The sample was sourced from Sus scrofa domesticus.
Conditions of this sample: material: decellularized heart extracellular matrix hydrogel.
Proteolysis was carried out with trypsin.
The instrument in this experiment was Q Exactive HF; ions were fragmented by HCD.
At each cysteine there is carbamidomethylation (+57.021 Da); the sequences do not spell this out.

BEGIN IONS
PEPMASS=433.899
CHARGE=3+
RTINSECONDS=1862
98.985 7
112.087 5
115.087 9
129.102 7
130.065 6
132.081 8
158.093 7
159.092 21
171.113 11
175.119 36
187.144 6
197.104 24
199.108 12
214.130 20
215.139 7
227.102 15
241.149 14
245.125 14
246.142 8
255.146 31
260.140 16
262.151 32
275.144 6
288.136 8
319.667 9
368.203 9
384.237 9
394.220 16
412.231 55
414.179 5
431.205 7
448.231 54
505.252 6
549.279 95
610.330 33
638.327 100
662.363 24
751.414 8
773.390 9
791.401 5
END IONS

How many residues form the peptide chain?
Residue count: 11.

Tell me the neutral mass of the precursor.
First m/z − 1.00728, then × 3: 1298.675 Da.

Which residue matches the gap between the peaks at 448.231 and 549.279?
With a residue mass of 101.048, threonine (T) matches the gap of 101.048.

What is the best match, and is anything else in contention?
GRPTPEITWSR, probability 0.99

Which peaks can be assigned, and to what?
y1 +R (175.119), y2 +S (262.151), y3 +W (448.231), y4 +T (549.279), y4^2+ (275.144), y5 +I (662.363), y6 +E (791.401), b2 +GR (214.130), b4 +PT (412.231), b5^2+ +P (255.146), b6 +E (638.327), b6^2+ (319.667), b7 +I (751.414), y1-17 (158.093), y2-17 (245.125), y3-17 (431.205), y6-18 (773.390), b2-17 (197.104), b4-18 (394.220), b5-18^2+ (246.142), a4 (384.237), a6 (610.330), PT-28 internal (171.113), IT-28 internal (187.144), PT internal (199.108), IT internal (215.139), PE internal (227.102), TW-28 internal (260.140), TW internal (288.136), imm R-17 (112.087), imm W (159.092)

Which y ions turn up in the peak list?
y1, y2, y3, y4, y5 and y6.

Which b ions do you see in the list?
b2, b4, b5, b6 and b7.